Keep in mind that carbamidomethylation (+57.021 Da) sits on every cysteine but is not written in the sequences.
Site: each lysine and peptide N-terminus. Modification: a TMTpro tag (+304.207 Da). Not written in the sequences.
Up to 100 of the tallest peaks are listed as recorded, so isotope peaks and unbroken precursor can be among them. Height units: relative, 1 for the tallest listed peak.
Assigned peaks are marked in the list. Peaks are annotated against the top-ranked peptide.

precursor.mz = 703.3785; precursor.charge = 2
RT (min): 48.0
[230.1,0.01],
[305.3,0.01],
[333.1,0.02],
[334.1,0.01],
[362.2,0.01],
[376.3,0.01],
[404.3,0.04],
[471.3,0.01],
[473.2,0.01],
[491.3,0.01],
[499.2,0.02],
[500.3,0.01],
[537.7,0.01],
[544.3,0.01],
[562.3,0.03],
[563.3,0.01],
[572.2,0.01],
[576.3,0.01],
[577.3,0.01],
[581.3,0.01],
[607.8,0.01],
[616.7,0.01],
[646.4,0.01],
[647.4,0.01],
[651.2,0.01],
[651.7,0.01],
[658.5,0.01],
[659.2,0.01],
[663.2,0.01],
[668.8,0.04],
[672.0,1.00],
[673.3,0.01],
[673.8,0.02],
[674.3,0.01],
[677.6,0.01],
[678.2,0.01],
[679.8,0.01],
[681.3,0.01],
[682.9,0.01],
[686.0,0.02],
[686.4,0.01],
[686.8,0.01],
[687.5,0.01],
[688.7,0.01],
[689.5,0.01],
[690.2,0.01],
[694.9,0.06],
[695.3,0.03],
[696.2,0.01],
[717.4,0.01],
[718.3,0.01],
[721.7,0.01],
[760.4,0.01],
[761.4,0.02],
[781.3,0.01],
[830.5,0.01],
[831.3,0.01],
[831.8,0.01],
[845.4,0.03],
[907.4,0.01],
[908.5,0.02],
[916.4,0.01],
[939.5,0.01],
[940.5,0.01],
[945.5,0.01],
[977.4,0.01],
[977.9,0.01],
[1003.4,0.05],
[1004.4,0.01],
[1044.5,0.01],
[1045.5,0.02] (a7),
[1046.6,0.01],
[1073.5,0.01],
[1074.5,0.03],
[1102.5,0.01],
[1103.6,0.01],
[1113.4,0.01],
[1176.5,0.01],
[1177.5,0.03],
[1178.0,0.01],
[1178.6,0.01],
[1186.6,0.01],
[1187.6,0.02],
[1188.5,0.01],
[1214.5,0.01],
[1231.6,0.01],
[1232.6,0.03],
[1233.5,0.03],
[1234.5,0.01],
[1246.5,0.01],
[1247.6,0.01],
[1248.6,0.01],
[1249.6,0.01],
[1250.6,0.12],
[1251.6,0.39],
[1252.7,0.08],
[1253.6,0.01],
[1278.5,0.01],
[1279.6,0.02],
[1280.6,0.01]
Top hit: GHFALNESAR, 90%
Modifications: only the fixed ones | Calculated monoisotopic mass: 1404.7435 Da | Cleavages seen: 0 of 9 | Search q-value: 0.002 | From protein: O-methyltransferase (KY5_6675, A0A291QJR9) | Location: 75-84 | Stretches of unproven order: G1-R10

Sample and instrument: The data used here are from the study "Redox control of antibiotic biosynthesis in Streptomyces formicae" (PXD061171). The sample is from Streptomyces formicae. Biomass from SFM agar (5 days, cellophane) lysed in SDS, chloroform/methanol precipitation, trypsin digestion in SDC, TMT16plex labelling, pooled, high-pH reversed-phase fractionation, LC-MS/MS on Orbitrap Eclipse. Conditions of this sample: material: whole-cell biomass; medium: SFM agar; time: 5 days growth. enzyme=trypsin. Instrument = Orbitrap Eclipse; fragmentation = CID. Fragment tolerance: 0.5 m/z.